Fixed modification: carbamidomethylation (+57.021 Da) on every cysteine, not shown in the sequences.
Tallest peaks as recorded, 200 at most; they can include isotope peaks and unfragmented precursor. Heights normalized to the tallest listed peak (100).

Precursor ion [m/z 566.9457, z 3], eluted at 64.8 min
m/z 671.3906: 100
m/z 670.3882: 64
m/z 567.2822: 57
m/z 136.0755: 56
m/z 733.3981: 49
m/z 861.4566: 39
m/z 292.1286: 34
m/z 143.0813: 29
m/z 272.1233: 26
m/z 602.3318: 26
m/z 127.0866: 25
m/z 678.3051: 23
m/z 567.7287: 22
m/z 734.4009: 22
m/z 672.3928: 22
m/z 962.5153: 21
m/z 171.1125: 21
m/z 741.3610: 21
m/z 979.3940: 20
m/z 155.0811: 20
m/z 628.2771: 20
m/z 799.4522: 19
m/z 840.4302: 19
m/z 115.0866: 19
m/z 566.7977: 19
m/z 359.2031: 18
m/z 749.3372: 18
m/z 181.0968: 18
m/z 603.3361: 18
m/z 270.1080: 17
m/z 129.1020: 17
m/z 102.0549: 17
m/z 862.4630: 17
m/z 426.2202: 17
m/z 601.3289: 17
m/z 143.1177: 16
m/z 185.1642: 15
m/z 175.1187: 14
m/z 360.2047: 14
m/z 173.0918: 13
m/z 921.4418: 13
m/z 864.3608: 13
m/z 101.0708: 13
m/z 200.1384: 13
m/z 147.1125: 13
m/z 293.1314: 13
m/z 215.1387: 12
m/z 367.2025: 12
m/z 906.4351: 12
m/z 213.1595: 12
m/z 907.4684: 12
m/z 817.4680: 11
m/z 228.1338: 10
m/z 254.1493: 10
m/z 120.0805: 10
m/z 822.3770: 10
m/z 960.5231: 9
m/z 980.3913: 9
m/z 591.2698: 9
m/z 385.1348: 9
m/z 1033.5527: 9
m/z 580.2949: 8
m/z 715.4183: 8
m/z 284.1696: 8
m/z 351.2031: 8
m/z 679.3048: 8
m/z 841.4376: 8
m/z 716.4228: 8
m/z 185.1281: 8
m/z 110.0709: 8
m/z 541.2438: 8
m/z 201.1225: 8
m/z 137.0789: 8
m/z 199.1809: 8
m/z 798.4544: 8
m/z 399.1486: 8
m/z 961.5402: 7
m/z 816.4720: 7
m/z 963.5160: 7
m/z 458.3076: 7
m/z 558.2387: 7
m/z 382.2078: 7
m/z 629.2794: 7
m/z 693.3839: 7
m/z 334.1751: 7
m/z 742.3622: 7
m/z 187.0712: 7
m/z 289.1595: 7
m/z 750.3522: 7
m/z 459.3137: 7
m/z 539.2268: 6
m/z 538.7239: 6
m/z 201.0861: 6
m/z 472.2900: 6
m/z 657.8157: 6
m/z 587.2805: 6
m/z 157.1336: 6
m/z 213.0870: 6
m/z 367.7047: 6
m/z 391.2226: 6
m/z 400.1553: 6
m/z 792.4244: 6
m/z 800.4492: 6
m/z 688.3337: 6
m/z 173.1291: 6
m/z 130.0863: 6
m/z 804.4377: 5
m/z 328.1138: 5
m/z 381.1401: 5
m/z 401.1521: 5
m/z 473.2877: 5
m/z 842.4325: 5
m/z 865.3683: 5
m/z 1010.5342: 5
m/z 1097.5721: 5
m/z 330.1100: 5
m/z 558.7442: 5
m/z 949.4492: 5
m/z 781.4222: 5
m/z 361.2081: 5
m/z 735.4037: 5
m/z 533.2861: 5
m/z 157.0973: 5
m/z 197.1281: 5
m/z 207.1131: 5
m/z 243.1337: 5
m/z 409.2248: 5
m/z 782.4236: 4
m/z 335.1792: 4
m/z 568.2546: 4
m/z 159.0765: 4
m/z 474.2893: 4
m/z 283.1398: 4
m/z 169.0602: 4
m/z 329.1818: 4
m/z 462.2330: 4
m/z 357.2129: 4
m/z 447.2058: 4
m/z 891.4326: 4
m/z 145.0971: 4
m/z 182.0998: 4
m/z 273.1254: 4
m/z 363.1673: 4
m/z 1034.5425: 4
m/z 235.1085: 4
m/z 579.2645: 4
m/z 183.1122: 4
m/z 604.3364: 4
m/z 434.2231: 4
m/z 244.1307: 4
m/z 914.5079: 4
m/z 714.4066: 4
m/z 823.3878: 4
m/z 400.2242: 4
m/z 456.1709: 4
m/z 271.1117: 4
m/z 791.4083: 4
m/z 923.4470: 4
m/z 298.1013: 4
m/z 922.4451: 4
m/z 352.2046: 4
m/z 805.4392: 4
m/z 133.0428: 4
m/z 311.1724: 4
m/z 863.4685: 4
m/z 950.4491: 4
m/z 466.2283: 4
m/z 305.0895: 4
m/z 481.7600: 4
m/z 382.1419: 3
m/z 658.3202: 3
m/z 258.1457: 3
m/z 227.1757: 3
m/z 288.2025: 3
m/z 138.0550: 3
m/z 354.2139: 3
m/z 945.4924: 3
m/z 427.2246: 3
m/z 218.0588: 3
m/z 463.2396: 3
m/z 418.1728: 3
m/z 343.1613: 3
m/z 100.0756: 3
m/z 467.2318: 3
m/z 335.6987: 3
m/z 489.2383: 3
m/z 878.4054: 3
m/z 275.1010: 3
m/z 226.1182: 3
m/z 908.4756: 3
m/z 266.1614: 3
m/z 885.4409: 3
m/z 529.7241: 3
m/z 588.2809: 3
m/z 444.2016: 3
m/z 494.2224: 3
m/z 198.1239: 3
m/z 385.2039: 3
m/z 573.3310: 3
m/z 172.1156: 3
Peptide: AAEIGCSGIVLSN(+0.98)HGGR - almost certain
Modifications: deamidation on N13
Chemical formula: C69H115N23O25S
Calculated mass: 1697.8155 Da
Matched intensity: 14%
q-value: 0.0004
Order not shown by the fragments: G5-C6, G8-I9
Annotated peaks: 175.12 -> y1; 289.16 -> y3; 426.22 -> y4; 541.24 -> y5; 628.28 -> y6; 741.36 -> y7; 840.43 -> y8; 1010.53 -> y10; 1097.57 -> y11; 657.82 -> y13^2+; 143.08 -> b2; 272.12 -> b3; 385.20 -> b4; 115.09 -> a2; 244.13 -> a3; 357.21 -> a4; 102.05 -> immonium E; 110.07 -> immonium H; 133.04 -> immonium C(cam); 273.13 -> b3 13C; 427.22 -> y4 13C; 629.28 -> y6 13C; 658.32 -> y13^2+ 13C; 742.36 -> y7 13C; 841.44 -> y8 13C

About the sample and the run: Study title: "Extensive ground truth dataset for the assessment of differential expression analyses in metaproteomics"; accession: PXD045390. The digest was prepared with trypsin. Acquired on Orbitrap Exploris 480 with HCD.